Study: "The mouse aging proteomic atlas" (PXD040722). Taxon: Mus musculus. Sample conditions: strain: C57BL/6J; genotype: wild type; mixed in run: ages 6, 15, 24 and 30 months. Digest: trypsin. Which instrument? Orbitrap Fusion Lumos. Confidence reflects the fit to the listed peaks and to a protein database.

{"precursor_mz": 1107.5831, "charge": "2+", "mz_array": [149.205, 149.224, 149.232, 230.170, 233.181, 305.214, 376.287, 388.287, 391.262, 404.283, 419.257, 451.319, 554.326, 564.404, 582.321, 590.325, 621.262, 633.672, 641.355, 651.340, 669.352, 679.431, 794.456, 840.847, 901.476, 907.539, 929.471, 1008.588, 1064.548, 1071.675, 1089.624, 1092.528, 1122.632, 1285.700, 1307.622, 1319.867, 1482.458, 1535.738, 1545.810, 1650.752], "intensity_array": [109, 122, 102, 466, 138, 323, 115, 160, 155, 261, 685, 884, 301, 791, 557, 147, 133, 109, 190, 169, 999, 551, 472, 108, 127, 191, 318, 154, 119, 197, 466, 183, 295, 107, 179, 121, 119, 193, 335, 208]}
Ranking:
* (tmtpro)-NYSPYYNTIDDLK(tmtpro) | high, 99%
Monoisotopic mass: 2213.1501 Da | Precursor error: +0.7 ppm | Bonds covered: 11 of 12 | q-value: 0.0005 | Taxon: Homo sapiens | Order not shown by the fragments: P4-Y5
Assigned peaks:
| m/z | ion |
|---|---|
| 305.21 | cleaved tag |
| 391.26 | a1 |
| 419.26 | b1 |
| 451.32 | y1 |
| 554.33 | a2 |
| 564.40 | y2 |
| 582.32 | b2 |
| 641.36 | a3 |
| 651.34 | b3-H2O |
| 669.35 | b3 |
| 679.43 | y3 |
| 794.46 | y4 |
| 901.48 | a5 |
| 907.54 | y5 |
| 929.47 | b5 |
| 1008.59 | y6 |
| 1092.53 | b6 |
| 1122.63 | y7 |
| 1285.70 | y8 |
| 1307.62 | b8 |
| 1535.74 | b10 |
| 1545.81 | y10 |
| 1650.75 | b11 |